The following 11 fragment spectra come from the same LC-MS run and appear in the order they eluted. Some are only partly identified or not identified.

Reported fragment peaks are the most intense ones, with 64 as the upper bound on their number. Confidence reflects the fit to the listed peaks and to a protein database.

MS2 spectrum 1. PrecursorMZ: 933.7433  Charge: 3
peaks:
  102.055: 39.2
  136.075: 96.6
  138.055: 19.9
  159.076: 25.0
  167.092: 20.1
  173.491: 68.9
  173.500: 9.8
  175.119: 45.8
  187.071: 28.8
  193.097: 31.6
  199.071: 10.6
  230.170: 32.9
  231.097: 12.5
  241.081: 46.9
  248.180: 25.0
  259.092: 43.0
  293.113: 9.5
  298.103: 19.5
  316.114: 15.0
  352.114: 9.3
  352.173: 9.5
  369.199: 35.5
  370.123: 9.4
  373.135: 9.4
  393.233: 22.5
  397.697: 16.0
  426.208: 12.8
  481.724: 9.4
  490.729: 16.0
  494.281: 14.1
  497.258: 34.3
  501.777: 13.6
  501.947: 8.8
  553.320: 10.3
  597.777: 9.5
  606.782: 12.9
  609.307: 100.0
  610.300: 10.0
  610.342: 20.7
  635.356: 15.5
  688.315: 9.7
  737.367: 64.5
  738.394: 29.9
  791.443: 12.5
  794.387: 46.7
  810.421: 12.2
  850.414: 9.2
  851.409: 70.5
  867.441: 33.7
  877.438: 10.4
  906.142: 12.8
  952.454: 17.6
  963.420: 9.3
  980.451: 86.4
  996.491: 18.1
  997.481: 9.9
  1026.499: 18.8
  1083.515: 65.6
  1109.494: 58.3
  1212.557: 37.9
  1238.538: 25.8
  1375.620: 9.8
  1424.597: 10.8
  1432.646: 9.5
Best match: (tmt)-YTDQGGEEEEGYESEEQLQH(cam)R 75%; or something else 25%
Neutral mass: 2798.208 Da
Peak labels: 102.055 = imm E | 136.075 = imm Y | 159.076 = int. GE-CO | 175.119 = y1 | 187.071 = int. GE | 230.170 = cleaved tag | 231.097 = int. EE-CO | 241.081 = int. EE-H2O | 259.092 = int. EE | 293.113 = int. YE | 298.103 = int. GEE-H2O | 316.114 = int. GEE | 352.173 = y2-NH3 | 369.199 = y2 | 373.135 = int. GGEE | 393.233 = b1 | 494.281 = b2 | 497.258 = y3 | 597.777 = y9-H2O(2+) | 606.782 = y9(2+) | 609.307 = b3 | 610.342 = y4 | 688.315 = y10(2+) | 737.367 = b4 | 738.394 = y5 | 794.387 = b5 | 850.414 = y6-NH3 | 851.409 = b6 | 867.441 = y6 | 952.454 = a7 | 963.420 = b7-NH3 | 980.451 = b7 | 996.491 = y7 | 1083.515 = y8 | 1109.494 = b8 | 1212.557 = y9 | 1238.538 = b9 | 1375.620 = y10 | 1424.597 = b11 | 1432.646 = y11

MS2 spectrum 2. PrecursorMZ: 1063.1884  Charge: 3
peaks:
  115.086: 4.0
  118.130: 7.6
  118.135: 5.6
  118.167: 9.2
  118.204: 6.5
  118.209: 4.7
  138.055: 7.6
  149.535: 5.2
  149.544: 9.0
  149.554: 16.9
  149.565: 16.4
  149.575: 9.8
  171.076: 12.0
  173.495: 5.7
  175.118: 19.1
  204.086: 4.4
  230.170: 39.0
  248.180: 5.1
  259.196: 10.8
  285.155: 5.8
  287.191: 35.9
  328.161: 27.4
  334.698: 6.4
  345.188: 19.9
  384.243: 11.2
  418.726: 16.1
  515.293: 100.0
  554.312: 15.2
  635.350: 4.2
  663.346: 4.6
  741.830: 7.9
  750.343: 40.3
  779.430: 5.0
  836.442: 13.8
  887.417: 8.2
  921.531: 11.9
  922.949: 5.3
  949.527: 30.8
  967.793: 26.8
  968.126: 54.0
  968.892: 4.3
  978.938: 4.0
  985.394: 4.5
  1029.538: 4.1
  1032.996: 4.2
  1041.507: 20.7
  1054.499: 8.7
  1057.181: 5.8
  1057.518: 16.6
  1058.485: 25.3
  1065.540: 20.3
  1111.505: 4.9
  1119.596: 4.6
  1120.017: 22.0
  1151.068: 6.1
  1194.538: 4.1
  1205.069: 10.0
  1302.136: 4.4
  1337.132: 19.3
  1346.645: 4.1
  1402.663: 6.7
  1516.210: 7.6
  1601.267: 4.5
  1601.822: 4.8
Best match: (tmt)-GPP(ox)GPQGLP(ox)GLAGAAGEP(ox)GRDGNP(ox)GSDGLP(ox)GR 40%; or something else 60%
Neutral mass: 3186.543 Da
Peak labels: 171.076 = int. P(ox)G | 175.118 = y1 | 230.170 = cleaved tag | 259.196 = a1 | 287.191 = b1 | 328.161 = y3-NH3 | 345.188 = y3 | 384.243 = b2 | 515.293 = y5 | 554.312 = b4 | 741.830 = y15-NH3(2+) | 750.343 = y15(2+) | 779.430 = b6 | 836.442 = b7 | 887.417 = y9 | 921.531 = a8 | 949.527 = b8 | 967.793 = y31(3+) | 968.126 = y31(3+) M+1 | 1057.181 = precursor-H2O(3+) | 1057.518 = precursor-NH3(3+) | 1058.485 = y11 | 1065.540 = b21(2+) | 1111.505 = y24-NH3(2+) | 1119.596 = b10 | 1120.017 = y24(2+) | 1151.068 = b23(2+) | 1205.069 = y26(2+) | 1337.132 = b27(2+) | 1402.663 = y30(2+)

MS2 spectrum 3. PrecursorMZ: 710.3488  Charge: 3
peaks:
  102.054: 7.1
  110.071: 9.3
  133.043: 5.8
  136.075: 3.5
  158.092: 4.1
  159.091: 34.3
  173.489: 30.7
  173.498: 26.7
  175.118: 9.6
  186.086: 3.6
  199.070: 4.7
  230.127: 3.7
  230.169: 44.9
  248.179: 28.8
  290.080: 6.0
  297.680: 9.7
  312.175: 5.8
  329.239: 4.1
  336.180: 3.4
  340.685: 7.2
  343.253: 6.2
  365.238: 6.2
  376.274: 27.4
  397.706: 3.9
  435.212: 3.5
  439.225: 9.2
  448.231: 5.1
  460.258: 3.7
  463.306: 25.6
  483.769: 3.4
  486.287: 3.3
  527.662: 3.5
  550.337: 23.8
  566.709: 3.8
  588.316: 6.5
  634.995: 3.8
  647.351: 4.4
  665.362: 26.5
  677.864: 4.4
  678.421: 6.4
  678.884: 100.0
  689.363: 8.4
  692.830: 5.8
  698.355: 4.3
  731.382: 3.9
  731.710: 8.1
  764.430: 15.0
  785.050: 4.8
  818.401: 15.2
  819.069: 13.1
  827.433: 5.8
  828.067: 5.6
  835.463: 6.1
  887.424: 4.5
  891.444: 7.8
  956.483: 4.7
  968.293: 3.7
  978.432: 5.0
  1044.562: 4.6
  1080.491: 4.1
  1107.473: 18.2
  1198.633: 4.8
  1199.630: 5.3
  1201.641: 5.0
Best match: (tmt)-ETQTEC(cam)EWAVDSSK(tmt) isolated at M+1 99%
Bonds covered: 12 of 13; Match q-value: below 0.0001; Neutral mass: 2128.025 Da (M+1 peak)
Peak labels: 102.054 = imm E | 133.043 = imm C(cam) | 159.091 = imm W | 230.169 = cleaved tag | 376.274 = y1 | 460.258 = b2 | 463.306 = y2 | 550.337 = y3 | 588.316 = b3 | 647.351 = y4-H2O | 665.362 = y4 | 689.363 = b4 | 764.430 = y5 | 818.401 = b5 | 835.463 = y6 | 978.432 = b6 | 1107.473 = b7

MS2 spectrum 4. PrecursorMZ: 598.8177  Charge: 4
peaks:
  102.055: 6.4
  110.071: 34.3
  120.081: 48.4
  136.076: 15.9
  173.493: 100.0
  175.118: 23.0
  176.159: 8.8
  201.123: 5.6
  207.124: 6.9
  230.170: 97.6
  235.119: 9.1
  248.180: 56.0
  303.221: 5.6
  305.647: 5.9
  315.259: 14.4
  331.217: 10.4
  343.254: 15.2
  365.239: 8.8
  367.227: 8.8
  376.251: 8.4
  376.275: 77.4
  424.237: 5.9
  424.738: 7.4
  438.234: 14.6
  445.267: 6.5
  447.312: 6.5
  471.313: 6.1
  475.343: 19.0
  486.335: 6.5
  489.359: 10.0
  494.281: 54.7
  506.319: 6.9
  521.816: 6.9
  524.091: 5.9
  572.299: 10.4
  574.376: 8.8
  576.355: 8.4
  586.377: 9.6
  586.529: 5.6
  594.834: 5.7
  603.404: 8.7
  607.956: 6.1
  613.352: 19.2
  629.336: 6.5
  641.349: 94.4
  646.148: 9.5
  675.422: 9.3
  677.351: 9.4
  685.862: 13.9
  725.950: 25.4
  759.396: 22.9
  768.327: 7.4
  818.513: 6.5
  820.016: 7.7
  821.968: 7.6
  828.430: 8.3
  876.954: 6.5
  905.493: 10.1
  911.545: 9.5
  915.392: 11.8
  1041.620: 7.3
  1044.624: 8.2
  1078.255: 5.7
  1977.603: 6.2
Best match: (tmt)-TYFPHFNLSH(cam)GSDQVK(tmt) 70%; or something else 30%
Neutral mass: 2391.242 Da
Peak labels: 110.071 = imm H | 120.081 = imm F | 136.076 = imm Y | 201.123 = int. LS | 207.124 = int. PH-CO | 230.170 = cleaved tag | 235.119 = int. PH | 303.221 = a1 | 331.217 = b1 | 376.275 = y1 | 438.234 = b5(2+) | 475.343 = y2 | 494.281 = b2 | 572.299 = y8(2+) | 586.377 = y3-NH3 | 603.404 = y3 | 613.352 = a3 | 641.349 = b3 | 677.351 = y10-NH3(2+) | 685.862 = y10(2+) | 759.396 = y11(2+)

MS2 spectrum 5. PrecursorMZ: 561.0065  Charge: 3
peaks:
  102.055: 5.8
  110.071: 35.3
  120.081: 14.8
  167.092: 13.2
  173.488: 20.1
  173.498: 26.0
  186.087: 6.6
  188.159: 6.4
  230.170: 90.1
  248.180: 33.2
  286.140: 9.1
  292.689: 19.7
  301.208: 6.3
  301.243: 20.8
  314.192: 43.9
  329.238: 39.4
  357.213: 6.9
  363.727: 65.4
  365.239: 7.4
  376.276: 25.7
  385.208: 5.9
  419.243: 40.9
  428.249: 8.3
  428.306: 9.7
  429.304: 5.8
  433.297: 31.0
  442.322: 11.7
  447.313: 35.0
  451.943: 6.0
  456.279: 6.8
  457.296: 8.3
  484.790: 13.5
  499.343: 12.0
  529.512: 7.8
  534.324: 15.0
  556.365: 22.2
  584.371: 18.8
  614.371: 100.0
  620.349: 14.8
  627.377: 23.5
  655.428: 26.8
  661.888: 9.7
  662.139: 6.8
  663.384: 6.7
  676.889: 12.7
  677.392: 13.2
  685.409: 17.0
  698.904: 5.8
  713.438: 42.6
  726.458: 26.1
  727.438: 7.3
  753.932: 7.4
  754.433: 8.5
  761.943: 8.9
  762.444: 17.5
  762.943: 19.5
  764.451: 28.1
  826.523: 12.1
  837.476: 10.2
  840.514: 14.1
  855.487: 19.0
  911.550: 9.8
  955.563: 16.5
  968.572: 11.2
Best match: (tmt)-VLGDVIEVH(cam)GK(tmt) 90%
Bonds covered: 10 of 10; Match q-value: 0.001; Neutral mass: 1679.998 Da
Peak labels: 102.055 = imm E | 110.071 = imm H | 230.170 = cleaved tag | 286.140 = int. LGD | 301.243 = a1 | 314.192 = y3(2+) | 329.238 = b1 | 363.727 = y4(2+) | 376.276 = y1 | 385.208 = int. LGDV | 419.243 = y5-H2O(2+) | 428.249 = y5(2+) | 433.297 = y2 | 442.322 = b2 | 484.790 = y6(2+) | 499.343 = b3 | 534.324 = y7(2+) | 614.371 = b4 | 620.349 = y9(2+) | 627.377 = y3 | 676.889 = y10(2+) | 677.392 = y10(2+) M+1 | 713.438 = b5 | 826.523 = b6 | 837.476 = y5-H2O | 855.487 = y5 | 955.563 = b7 | 968.572 = y6

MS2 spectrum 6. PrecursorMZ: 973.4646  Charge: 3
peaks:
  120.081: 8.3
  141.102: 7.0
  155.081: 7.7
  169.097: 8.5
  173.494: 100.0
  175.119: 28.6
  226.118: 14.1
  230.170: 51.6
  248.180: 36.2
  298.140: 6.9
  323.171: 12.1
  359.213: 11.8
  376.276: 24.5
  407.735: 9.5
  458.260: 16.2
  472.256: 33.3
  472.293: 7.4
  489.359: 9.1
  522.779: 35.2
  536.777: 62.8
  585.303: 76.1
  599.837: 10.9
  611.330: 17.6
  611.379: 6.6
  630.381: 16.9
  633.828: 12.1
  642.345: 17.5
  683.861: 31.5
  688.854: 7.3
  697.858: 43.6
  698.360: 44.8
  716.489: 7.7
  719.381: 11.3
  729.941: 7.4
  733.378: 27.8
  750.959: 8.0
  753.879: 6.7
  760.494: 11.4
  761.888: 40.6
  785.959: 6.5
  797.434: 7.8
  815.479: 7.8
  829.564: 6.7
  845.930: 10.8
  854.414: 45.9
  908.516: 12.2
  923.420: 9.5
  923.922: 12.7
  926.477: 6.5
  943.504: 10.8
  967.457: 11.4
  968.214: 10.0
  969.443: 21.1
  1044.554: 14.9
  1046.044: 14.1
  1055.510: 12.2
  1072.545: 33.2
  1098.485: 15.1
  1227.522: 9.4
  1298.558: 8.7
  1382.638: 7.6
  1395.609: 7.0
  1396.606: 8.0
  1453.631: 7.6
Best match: (tmt)-ELRGEEEPPQAGPAEEDGGEAFAFR isolated at M+1 99%
Bonds covered: 17 of 24; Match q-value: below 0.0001; Neutral mass: 2917.372 Da (M+1 peak)
Peak labels: 120.081 = imm F | 141.102 = int. PA-CO | 155.081 = int. GP | 169.097 = int. PA | 175.119 = y1 | 226.118 = int. PQ | 230.170 = cleaved tag | 298.140 = int. PAE | 323.171 = int. PPQ | 359.213 = b1 | 407.735 = b5(2+) | 472.256 = b6(2+) | 472.293 = b2 | 536.777 = b7(2+) | 585.303 = b8(2+) | 611.330 = y5 | 633.828 = b9(2+) | 688.854 = b10-H2O(2+) | 697.858 = b10(2+) | 698.360 = b10(2+) M+1 | 733.378 = b11(2+) | 761.888 = b12(2+) | 797.434 = b5-NH3 | 845.930 = b14(2+) | 854.414 = y8 | 923.420 = y18(2+) | 923.922 = y18(2+) M+1 | 926.477 = b6-NH3 | 943.504 = b6 | 967.457 = precursor-NH3(3+) | 969.443 = y9 | 1044.554 = a7 | 1055.510 = b7-NH3 | 1072.545 = b7 | 1098.485 = y10 | 1227.522 = y11 | 1298.558 = y12 | 1395.609 = y13 | 1396.606 = y13 M+1

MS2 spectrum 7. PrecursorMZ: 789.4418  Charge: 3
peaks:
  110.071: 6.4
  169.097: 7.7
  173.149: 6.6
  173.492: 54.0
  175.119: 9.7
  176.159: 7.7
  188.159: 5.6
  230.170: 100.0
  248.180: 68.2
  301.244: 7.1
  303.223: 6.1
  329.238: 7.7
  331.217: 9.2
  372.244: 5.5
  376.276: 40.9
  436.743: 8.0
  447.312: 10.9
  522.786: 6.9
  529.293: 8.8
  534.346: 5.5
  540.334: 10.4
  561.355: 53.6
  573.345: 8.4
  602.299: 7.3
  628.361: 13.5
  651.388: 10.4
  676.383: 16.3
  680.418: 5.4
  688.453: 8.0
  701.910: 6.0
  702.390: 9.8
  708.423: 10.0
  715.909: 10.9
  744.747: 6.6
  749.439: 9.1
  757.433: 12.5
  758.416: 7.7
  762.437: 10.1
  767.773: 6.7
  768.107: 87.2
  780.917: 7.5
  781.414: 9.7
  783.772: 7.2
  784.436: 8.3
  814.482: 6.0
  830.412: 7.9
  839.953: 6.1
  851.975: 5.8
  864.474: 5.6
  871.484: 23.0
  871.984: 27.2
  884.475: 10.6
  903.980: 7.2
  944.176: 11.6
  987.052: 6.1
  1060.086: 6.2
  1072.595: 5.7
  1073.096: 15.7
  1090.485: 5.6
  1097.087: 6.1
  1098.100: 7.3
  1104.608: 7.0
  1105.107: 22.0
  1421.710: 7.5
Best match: (tmt)-TIEELEK(tmt)EM(ox)LN(deam)GQK(tmt) 90%
Bonds covered: 8 of 13; Neutral mass: 2365.304 Da
Peak labels: 230.170 = cleaved tag | 303.223 = a1 | 331.217 = b1 | 376.276 = y1 | 561.355 = y3 | 573.345 = b3 | 651.388 = b7(2+) | 676.383 = y4 | 702.390 = b4 | 715.909 = b8(2+) | 768.107 = precursor-CH4SO(3+) | 780.917 = b9-NH3(2+) | 781.414 = b9-NH3(2+) M+1 | 783.772 = precursor-NH3(3+)

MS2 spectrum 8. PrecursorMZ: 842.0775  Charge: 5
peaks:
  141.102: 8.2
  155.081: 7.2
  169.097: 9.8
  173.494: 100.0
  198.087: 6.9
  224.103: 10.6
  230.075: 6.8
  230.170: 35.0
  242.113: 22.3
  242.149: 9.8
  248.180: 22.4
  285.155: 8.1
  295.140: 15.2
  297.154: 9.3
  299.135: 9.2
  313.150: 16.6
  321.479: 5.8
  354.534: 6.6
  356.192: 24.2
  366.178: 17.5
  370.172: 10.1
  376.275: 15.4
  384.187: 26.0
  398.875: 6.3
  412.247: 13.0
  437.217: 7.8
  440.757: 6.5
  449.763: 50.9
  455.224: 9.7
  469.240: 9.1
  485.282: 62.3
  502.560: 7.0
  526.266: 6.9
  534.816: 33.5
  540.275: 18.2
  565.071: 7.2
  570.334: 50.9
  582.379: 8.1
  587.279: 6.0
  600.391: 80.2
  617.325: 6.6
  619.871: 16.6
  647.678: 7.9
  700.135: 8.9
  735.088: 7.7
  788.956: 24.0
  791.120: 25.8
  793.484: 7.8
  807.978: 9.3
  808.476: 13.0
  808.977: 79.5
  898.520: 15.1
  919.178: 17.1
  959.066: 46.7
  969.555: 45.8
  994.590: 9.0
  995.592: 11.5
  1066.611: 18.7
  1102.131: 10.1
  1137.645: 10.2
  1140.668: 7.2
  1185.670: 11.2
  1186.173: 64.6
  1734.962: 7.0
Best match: (tmt)-LASVPSGGAVAVAAAPGSAAPAAGSAPAAAEEK(tmt)K(tmt)EEK(tmt) isolated at M+1 90%
Bonds covered: 10 of 36; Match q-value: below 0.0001; Neutral mass: 4205.351 Da (M+1 peak)
Peak labels: 224.103 = int. PSG-H2O | 230.170 = cleaved tag | 242.113 = int. PSG | 242.149 = int. AVA | 285.155 = int. GGAV | 297.154 = int. AAPG | 299.135 = int. PSGG | 313.150 = int. APGS | 370.172 = int. PSGGA | 376.275 = y1 | 384.187 = int. PGSAA | 455.224 = int. PAAGSA | 469.240 = int. PSGGAV | 582.379 = b4-H2O | 600.391 = b4 | 735.088 = y15(3+) | 791.120 = y17(3+) | 898.520 = b8 | 959.066 = y11(2+) | 969.555 = b9 | 994.590 = y12(2+) | 1066.611 = y14(2+) | 1102.131 = y15(2+) | 1137.645 = y16(2+) | 1186.173 = y17(2+)

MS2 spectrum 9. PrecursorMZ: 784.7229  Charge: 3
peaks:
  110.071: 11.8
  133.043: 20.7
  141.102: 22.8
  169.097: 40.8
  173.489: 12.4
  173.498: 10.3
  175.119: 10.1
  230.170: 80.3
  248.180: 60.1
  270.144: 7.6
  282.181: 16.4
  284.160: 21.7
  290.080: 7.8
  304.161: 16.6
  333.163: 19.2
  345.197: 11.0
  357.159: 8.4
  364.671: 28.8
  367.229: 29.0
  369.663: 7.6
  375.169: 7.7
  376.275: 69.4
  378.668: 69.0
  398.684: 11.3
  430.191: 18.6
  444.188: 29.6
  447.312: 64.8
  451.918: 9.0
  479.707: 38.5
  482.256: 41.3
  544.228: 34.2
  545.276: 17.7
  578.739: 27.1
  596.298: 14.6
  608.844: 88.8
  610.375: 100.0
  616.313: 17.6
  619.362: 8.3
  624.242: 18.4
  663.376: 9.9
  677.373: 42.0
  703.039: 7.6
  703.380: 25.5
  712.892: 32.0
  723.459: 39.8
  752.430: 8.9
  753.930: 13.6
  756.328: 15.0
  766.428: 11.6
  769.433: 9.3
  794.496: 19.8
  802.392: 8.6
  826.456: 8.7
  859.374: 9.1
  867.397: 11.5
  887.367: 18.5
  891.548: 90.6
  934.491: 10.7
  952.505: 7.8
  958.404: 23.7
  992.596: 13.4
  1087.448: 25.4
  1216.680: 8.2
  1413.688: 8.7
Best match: (tmt)-HN(deam)NC(cam)MAEC(cam)LTPAIYAK(tmt) 95%
Bonds covered: 15 of 15; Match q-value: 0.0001; Neutral mass: 2351.147 Da
Peak labels: 110.071 = imm H | 133.043 = imm C(cam) | 141.102 = int. PA-CO | 169.097 = int. PA | 230.170 = cleaved tag | 270.144 = int. TPA | 282.181 = int. PAI | 290.080 = int. EC(cam) | 357.159 = int. C(cam)LT-H2O | 367.229 = b1 | 369.663 = b4-H2O(2+) | 375.169 = int. C(cam)LT | 376.275 = y1 | 378.668 = b4(2+) | 444.188 = b5(2+) | 447.312 = y2 | 479.707 = b6(2+) | 482.256 = b2 | 544.228 = b7(2+) | 596.298 = b3 | 610.375 = y3 | 624.242 = b8(2+) | 723.459 = y4 | 756.328 = b4 | 794.496 = y5 | 859.374 = a5 | 887.367 = b5 | 891.548 = y6 | 958.404 = b6 | 992.596 = y7 | 1087.448 = b7

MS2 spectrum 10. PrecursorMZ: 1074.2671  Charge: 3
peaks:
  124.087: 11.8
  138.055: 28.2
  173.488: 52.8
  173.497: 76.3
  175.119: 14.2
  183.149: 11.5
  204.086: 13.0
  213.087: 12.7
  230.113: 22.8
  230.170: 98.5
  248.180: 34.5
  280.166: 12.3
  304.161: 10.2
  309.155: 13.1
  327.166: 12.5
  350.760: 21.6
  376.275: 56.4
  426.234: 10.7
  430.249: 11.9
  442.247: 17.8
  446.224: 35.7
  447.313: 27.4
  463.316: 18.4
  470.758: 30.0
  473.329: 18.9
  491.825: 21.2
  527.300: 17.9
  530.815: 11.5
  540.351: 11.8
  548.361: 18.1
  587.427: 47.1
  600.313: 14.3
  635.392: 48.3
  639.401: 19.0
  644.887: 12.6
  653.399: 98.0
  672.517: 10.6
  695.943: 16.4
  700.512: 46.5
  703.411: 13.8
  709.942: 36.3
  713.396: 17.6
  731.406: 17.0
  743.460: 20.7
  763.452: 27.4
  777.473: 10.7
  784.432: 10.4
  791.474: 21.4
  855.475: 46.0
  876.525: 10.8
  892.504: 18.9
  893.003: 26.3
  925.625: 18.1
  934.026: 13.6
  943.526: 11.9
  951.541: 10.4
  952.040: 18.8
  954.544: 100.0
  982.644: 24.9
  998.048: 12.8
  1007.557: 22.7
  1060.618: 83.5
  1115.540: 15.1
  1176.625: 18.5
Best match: (tmt)-K(tmt)IPQGPPEIYSDTQFPSLQSTAK(tmt) isolated at M+1 98%
Bonds covered: 15 of 22; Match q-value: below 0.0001; Neutral mass: 3219.779 Da (M+1 peak)
Peak labels: 230.113 = int. TQ | 230.170 = cleaved tag | 350.760 = b2(2+) | 376.275 = y1 | 426.234 = int. PSLQ | 447.313 = y2 | 463.316 = b4(2+) | 491.825 = b5(2+) | 530.815 = y8(2+) | 540.351 = b6(2+) | 548.361 = y3 | 587.427 = b1 | 635.392 = y4 | 644.887 = b8-NH3(2+) | 653.399 = b8(2+) | 672.517 = a2 | 700.512 = b2 | 709.942 = b9(2+) | 763.452 = y5 | 791.474 = b10(2+) | 892.504 = b12(2+) | 893.003 = b12(2+) M+1 | 925.625 = b4 | 934.026 = b13-H2O(2+) | 982.644 = b5 | 998.048 = b14-H2O(2+) | 1060.618 = y8

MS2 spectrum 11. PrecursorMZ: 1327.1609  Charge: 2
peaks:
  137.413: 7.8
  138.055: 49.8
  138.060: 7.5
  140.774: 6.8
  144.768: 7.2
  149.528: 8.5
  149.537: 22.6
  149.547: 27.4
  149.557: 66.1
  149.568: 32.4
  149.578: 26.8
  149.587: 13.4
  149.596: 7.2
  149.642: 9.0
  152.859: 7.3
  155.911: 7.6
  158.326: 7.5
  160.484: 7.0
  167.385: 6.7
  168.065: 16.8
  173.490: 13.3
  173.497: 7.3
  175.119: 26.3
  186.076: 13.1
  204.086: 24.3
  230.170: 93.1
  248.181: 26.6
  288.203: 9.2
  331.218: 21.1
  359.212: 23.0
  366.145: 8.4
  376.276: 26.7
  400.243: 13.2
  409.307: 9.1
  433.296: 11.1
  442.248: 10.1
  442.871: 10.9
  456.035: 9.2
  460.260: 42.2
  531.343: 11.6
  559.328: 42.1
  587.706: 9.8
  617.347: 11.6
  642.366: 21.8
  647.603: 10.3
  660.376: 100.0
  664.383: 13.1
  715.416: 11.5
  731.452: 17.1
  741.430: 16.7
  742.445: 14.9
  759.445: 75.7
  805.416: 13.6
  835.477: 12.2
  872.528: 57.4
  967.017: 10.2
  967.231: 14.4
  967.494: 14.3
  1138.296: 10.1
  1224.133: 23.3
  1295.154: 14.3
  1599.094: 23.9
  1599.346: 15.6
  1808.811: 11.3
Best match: (tmt)-ETVTVLP(ox)GASYFSSDESFAMIR isolated at M+1 65%; or (tmt)-ETVTVLPGASYFSSDESFAM(ox)IR isolated at M+1 25%
Neutral mass: 2652.307 Da (M+1 peak)
Peak labels, taking the likeliest candidate: 175.119 = y1 | 230.170 = cleaved tag | 288.203 = y2 | 331.218 = a1 | 359.212 = b1 | 442.248 = b2-H2O | 460.260 = b2 | 559.328 = b3 | 642.366 = b4-H2O | 660.376 = b4 | 731.452 = a5 | 741.430 = b5-H2O | 759.445 = b5 | 872.528 = b6

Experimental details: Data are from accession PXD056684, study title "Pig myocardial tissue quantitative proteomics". Biological source: Sus scrofa domesticus. Sample details: strain: Large White; material: myocardial tissue. The peptides come from proteins digested with trypsin. Setup: Orbitrap Fusion, HCD.